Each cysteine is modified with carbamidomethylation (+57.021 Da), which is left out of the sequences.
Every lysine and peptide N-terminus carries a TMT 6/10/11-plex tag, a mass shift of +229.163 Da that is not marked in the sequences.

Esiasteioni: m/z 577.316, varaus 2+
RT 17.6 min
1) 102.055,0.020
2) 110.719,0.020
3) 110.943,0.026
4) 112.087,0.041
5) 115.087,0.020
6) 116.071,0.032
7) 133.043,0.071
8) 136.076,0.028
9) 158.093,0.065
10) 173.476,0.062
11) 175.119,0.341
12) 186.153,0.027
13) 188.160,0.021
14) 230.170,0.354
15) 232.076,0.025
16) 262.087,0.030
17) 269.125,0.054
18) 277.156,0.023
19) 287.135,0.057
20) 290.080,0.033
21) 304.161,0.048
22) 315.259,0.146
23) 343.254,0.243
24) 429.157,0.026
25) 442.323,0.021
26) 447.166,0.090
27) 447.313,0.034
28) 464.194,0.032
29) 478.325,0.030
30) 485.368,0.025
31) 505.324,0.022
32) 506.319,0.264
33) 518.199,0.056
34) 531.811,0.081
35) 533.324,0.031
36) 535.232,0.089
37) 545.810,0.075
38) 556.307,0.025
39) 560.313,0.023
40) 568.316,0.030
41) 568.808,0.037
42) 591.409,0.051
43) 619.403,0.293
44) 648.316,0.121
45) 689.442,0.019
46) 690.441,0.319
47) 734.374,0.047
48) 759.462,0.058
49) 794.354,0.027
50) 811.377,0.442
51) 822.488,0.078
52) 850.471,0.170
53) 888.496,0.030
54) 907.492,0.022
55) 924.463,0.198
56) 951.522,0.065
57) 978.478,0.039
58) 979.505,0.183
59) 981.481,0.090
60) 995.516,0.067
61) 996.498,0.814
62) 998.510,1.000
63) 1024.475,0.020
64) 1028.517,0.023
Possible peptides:
1) LYIACER (very strong)
Theoretical neutral mass: 1152.6164 Da
Share of listed intensity explained: 55%
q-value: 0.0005
Neutral mass: 1152.617 Da
Marked peaks:
1) 102.055,0.020 [immonium E]
2) 110.719,0.020 [none]
3) 110.943,0.026 [none]
4) 112.087,0.041 [immonium R-NH3]
5) 115.087,0.020 [none]
6) 116.071,0.032 [none]
7) 133.043,0.071 [immonium C(cam)]
8) 136.076,0.028 [immonium Y]
9) 158.093,0.065 [y1-NH3]
10) 173.476,0.062 [none]
11) 175.119,0.341 [y1]
12) 186.153,0.027 [none]
13) 188.160,0.021 [none]
14) 230.170,0.354 [whole tag]
15) 232.076,0.025 [AC internal]
16) 262.087,0.030 [CE-CO internal]
17) 269.125,0.054 [none]
18) 277.156,0.023 [YI internal]
19) 287.135,0.057 [y2-NH3]
20) 290.080,0.033 [CE internal]
21) 304.161,0.048 [y2]
22) 315.259,0.146 [a1]
23) 343.254,0.243 [b1]
24) 429.157,0.026 [none]
25) 442.323,0.021 [none]
26) 447.166,0.090 [y3-NH3]
27) 447.313,0.034 [none]
28) 464.194,0.032 [y3]
29) 478.325,0.030 [a2]
30) 485.368,0.025 [none]
31) 505.324,0.022 [none]
32) 506.319,0.264 [b2]
33) 518.199,0.056 [y4-NH3]
34) 531.811,0.081 [none]
35) 533.324,0.031 [none]
36) 535.232,0.089 [y4]
37) 545.810,0.075 [none]
38) 556.307,0.025 [none]
39) 560.313,0.023 [none]
40) 568.316,0.030 [precursor-H2O++]
41) 568.808,0.037 [precursor-NH3++]
42) 591.409,0.051 [a3]
43) 619.403,0.293 [b3]
44) 648.316,0.121 [y5]
45) 689.442,0.019 [none]
46) 690.441,0.319 [b4]
47) 734.374,0.047 [none]
48) 759.462,0.058 [none]
49) 794.354,0.027 [y6-NH3]
50) 811.377,0.442 [y6]
51) 822.488,0.078 [none]
52) 850.471,0.170 [b5]
53) 888.496,0.030 [none]
54) 907.492,0.022 [none]
55) 924.463,0.198 [none]
56) 951.522,0.065 [a6]
57) 978.478,0.039 [none]
58) 979.505,0.183 [b6]
59) 981.481,0.090 [none]
60) 995.516,0.067 [none]
61) 996.498,0.814 [none]
62) 998.510,1.000 [none]
63) 1024.475,0.020 [none]
64) 1028.517,0.023 [none]

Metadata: Species: Chlamydomonas reinhardtii. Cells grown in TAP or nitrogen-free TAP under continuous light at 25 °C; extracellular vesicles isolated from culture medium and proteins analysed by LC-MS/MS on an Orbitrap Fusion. Recorded for this sample: material: extracellular vesicles from culture medium. Proteins were cut into peptides with trypsin. The instrument in this experiment was Orbitrap Fusion; ions were fragmented by HCD.